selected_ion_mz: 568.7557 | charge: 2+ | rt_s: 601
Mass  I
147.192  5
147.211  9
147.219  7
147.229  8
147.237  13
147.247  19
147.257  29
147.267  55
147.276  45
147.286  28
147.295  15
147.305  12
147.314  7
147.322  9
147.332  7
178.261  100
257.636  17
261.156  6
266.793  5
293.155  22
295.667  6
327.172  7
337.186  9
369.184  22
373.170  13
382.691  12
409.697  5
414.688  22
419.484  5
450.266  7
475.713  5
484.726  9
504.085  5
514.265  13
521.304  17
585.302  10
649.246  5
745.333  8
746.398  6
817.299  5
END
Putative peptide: [+229.1629]-M[+15.9949]HAC[+57.0215]TANS, 90%
Modifications: a TMT 6/10/11-plex tag on the N-terminus, oxidation on M1 and carbamidomethylation on C4; Elemental formula: C41[13C]4H74N13[15N]O16S2; Matched intensity: 15%; Bond coverage: 3 of 7; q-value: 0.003; Source protein: NEK6-subfamily protein kinase (Nek7, A0A9J7G443); Species: Cricetulus griseus; Stretches of unproven order: M1-H2, T5-S8
Annotated peaks: 514.265 (b(2)) | 585.302 (b(3)) | 745.333 (b(4)) | 373.170 (b(4)^2+) | 450.266 (b(2)-CH4SO) | 521.304 (b(3)-CH4SO) | 414.688 (b(5)-H2O^2+)

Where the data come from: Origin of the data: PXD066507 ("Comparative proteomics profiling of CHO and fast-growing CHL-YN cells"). The sample material stems from Cricetulus griseus. The study compares the proteomes of antibody-producing Chinese hamster lung (CHL-YN) cells, antibody-producing CHO-K1 cells and Chinese hamster lung tissue. The aim is to find which features of the fast-growing CHL-YN host come from the tissue and which are unique to the cell line. Biological triplicates of each group were TMT10plex-labelled, pooled and fractionated into 24 fractions, so each run holds all groups. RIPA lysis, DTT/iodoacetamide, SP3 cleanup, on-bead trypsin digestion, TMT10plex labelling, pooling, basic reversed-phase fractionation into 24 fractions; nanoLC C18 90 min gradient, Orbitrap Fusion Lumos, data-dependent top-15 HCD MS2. Conditions of this sample: tmt channels: CHO-K1-IgG cells, CHL-YN-IgG cells, lung tissue (triplicates); fraction: 24. Peptides were generated by digestion with trypsin. Instrument used: Orbitrap Fusion Lumos. Fragmentation used: HCD.